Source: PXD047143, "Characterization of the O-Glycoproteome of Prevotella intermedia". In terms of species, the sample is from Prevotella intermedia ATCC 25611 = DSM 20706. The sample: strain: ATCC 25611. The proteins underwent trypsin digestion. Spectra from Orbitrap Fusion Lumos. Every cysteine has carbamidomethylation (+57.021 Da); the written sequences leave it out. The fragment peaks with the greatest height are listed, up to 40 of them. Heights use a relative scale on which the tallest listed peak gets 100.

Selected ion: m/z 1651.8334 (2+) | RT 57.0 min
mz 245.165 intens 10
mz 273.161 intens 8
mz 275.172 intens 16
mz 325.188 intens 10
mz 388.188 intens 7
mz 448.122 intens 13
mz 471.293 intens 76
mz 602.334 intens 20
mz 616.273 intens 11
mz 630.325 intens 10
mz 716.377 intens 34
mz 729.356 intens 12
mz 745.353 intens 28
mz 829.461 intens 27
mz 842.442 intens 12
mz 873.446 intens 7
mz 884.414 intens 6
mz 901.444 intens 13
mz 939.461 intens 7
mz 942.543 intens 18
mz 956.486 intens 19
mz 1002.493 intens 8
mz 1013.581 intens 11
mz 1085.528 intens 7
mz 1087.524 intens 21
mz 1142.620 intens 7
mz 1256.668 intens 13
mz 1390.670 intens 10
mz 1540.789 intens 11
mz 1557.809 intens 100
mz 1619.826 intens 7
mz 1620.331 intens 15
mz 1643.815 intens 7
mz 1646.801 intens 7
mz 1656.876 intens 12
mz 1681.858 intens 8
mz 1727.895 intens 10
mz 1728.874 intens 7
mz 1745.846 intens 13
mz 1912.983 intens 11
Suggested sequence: [+26.0157]-VFDKNDGVTM[+15.9949]QIGQAVPGFNEALLNMPVGAK
Estimated probability: 0.90
Close rivals: -
Modifications: an acetaldehyde adduct on the N-terminus and oxidation on M10
Matched intensity: 84%
Backbone bonds with an ion: 18 of 30
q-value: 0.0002
Measured neutral mass: 3301.652 Da
Order not fixed by the main ion series: V1-F2, K4-N5, G7-V8, M10-I12, G13-A15, P17-F19, P27-V28, G29-K31
Fragment ions: 1557.809 y15, 471.293 y5, 716.377 y7, 745.353 b6, 829.461 y8, 602.334 y6, 942.543 y9, 275.172 y3, 1620.331 precursor-64(2+) iso1, 1256.668 y12, 1745.846 b16, 901.444 b8, 1656.876 y16, 1540.789 y15-17, 1013.581 y10, 616.273 int. PGFNEA, 1912.983 y19, 325.188 int. AVPG, 1390.670 b12, 245.165 a2, 630.325 b5, 1681.858 b16-64, 1002.493 b9, 273.161 b2, 388.188 b3, 1142.620 y11, 1085.528 b10-64, 1646.801 b15, 1619.826 precursor-64(2+), 873.446 a8, 884.414 b8-17